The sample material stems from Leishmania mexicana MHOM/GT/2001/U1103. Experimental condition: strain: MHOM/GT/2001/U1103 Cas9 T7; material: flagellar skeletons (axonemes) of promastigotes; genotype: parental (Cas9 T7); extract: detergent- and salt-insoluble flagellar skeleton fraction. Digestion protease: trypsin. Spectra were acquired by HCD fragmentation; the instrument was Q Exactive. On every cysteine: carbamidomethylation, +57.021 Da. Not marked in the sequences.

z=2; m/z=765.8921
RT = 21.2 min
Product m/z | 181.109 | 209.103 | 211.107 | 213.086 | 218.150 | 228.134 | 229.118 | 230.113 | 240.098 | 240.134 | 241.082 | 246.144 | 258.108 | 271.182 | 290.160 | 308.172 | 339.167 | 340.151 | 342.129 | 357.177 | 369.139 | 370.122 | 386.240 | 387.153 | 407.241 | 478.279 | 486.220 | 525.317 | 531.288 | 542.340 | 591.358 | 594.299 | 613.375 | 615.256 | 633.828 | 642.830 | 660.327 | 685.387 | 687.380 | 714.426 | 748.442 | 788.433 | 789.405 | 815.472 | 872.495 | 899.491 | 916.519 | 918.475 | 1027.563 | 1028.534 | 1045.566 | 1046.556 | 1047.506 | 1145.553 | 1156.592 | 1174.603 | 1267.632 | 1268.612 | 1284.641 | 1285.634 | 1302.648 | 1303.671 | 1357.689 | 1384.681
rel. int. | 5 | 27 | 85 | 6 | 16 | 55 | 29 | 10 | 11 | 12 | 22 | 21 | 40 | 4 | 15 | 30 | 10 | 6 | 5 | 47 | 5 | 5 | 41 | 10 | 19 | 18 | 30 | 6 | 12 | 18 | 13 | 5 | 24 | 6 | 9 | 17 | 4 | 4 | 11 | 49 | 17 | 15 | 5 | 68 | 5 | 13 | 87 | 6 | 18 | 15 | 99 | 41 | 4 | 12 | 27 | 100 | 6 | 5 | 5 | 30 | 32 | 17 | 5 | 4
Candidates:
- [+42.0106]-SVQEETTTARPAAK 99%
Modifications: acetylation on the N-terminus
Precursor mass error: +0.7 ppm
Intensity explained: 72%
From protein: Nuclear segregation protein (LMXM_31_0020, E9B2C2)
Measured neutral mass: 1529.770 Da
Order not shown by the fragments: S1-V2, P11-A12
Peaks accounted for:
211.107,b2-H2O
218.150,y2
228.134,internal VQ
229.118,b2
230.113,internal QE-CO
240.098,internal QE-H2O
240.134,internal PAA
258.108,internal QE
339.167,b3-H2O
340.151,b3-NH3
357.177,b3
369.139,internal QEE-H2O
386.240,y4
387.153,internal QEE
486.220,b4
525.317,y5-NH3
542.340,y5
613.375,y6
615.256,b5
642.830,y12-H2O++
714.426,y7
815.472,y8
899.491,y9-NH3
916.519,y9
1027.563,y10-H2O
1028.534,y10-NH3
1045.566,y10
1145.553,b10
1156.592,y11-H2O
1174.603,y11
1284.641,y12-H2O
1285.634,y12-NH3
1384.681,b13